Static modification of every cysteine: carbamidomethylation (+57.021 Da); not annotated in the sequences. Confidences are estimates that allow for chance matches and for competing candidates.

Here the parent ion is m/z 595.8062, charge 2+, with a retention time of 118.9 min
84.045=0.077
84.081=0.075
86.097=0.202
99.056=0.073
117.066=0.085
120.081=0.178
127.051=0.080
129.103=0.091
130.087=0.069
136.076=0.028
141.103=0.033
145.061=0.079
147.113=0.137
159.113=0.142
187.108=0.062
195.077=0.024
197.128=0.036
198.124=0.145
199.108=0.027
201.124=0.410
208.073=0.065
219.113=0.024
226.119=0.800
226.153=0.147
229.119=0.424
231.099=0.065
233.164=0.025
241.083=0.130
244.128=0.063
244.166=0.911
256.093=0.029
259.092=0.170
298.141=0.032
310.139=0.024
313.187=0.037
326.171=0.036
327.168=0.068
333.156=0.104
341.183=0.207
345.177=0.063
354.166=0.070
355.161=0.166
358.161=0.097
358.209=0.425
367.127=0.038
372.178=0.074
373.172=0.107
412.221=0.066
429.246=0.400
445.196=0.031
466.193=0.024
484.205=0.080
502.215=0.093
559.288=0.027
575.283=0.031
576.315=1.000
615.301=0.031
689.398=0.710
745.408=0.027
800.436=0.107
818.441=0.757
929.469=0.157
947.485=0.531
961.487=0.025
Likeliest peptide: GSVEEIFANPK, 0.99
Chemical formula: C53H83N13O18; Monoisotopic mass: 1189.5979 Da; Precursor error: -0.0 ppm; Intensity explained: 92%; Cleavages seen: 9 of 10
Peak annotations:
84.045=0.077 immonium E-H2O
84.081=0.075 immonium K-NH3
86.097=0.202 immonium L/I
99.056=0.073 unassigned
117.066=0.085 a2
120.081=0.178 immonium F
127.051=0.080 b2-H2O
129.103=0.091 y1-H2O
130.087=0.069 y1-NH3
136.076=0.028 unassigned
141.103=0.033 unassigned
145.061=0.079 b2
147.113=0.137 y1
159.113=0.142 int. SV-CO
187.108=0.062 int. SV
195.077=0.024 unassigned
197.128=0.036 unassigned
198.124=0.145 unassigned
199.108=0.027 unassigned
201.124=0.410 int. VE-CO
208.073=0.065 unassigned
219.113=0.024 int. FA
226.119=0.800 b3-H2O
226.153=0.147 y2-H2O
229.119=0.424 int. VE
231.099=0.065 int. EE-CO
233.164=0.025 unassigned
241.083=0.130 int. EE-H2O
244.128=0.063 b3
244.166=0.911 y2
256.093=0.029 unassigned
259.092=0.170 int. EE
298.141=0.032 unassigned
310.139=0.024 unassigned
313.187=0.037 unassigned
326.171=0.036 unassigned
327.168=0.068 unassigned
333.156=0.104 int. FAN
341.183=0.207 y3-NH3
345.177=0.063 a4
354.166=0.070 int. EEI-H2O
355.161=0.166 b4-H2O
358.161=0.097 int. VEE
358.209=0.425 y3
367.127=0.038 unassigned
372.178=0.074 int. EEI
373.172=0.107 b4
412.221=0.066 y4-NH3
429.246=0.400 y4
445.196=0.031 int. SVEE
466.193=0.024 unassigned
484.205=0.080 b5-H2O
502.215=0.093 b5
559.288=0.027 y5-NH3
575.283=0.031 unassigned
576.315=1.000 y5
615.301=0.031 b6
689.398=0.710 y6
745.408=0.027 unassigned
800.436=0.107 y7-H2O
818.441=0.757 y7
929.469=0.157 y8-H2O
947.485=0.531 y8
961.487=0.025 unassigned

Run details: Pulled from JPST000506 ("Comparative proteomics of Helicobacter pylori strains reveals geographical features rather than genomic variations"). The protein sample was treated with trypsin for digestion.